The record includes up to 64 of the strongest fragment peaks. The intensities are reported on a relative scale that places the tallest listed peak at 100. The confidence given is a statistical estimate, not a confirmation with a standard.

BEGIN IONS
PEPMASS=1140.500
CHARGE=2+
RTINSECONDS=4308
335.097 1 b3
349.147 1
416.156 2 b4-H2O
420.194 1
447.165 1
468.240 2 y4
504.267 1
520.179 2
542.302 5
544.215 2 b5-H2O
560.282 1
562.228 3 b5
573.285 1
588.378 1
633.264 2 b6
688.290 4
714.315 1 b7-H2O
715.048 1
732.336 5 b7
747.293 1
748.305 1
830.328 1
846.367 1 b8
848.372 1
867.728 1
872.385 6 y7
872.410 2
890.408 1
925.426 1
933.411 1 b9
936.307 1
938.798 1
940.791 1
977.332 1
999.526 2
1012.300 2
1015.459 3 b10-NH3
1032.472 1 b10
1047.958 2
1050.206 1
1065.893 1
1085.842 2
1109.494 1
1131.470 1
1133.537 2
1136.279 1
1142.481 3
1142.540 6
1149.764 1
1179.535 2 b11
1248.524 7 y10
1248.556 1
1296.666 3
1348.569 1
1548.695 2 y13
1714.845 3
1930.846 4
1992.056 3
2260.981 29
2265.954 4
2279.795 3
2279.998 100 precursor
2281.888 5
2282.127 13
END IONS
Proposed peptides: {"SC[+57.0215]SVQAVNSVFNDPC[+57.0215]FGTYK": "99%"}
Mods: carbamidomethylation on C2 and carbamidomethylation on C15
Monoisotopic mass: 2278.9987 Da
Explained intensity: 52%
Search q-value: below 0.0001
Observed mass: 2278.985 Da
Residues the ladder does not order: S1-S3, V4-Q5, N12-D13, P14-F16, G17-K20

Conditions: For digestion, trypsin was used. What were the spectra measured on? timsTOF Pro.